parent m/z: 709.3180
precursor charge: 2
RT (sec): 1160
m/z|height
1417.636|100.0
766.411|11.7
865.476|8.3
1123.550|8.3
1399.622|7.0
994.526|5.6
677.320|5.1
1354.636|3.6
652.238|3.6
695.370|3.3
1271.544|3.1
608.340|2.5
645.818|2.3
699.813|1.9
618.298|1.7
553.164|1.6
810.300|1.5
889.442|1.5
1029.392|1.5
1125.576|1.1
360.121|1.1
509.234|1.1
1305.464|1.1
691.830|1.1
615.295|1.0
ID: M(+15.99)M(+15.99)EEVASSGGFLK
Match probability: 0.99
Modifications: oxidation on M1 and oxidation on M2
Molecular formula: C59H96N14O22S2
Mass error: -3.6 ppm
Explained intensity: 86%
Backbone bonds with an ion: 7 of 12
Precursor neutral mass: 1416.621 Da
Labelled peaks:
b3-CH4SO	360.121
b4	553.164
y6	608.340
b5	652.238
p-CH4SO++	677.320
y7	695.370
y8	766.411
b7	810.300
y9	865.476
y10	994.526
y11	1123.550
b12	1271.544
p	1417.636

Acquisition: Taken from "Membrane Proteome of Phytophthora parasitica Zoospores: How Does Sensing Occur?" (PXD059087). The analysed material came from Phytophthora nicotianae. Recorded for this sample: material: zoospore cell body membrane fraction; time: zoospore stage; medium: V8 liquid medium, then 2% water agar for 7 days, zoospores released in water; extract: membrane-enriched (Mem-PER), SDS-PAGE gel band in-gel tryptic digest. Digestion protease: trypsin. What were the spectra measured on? timsTOF Pro.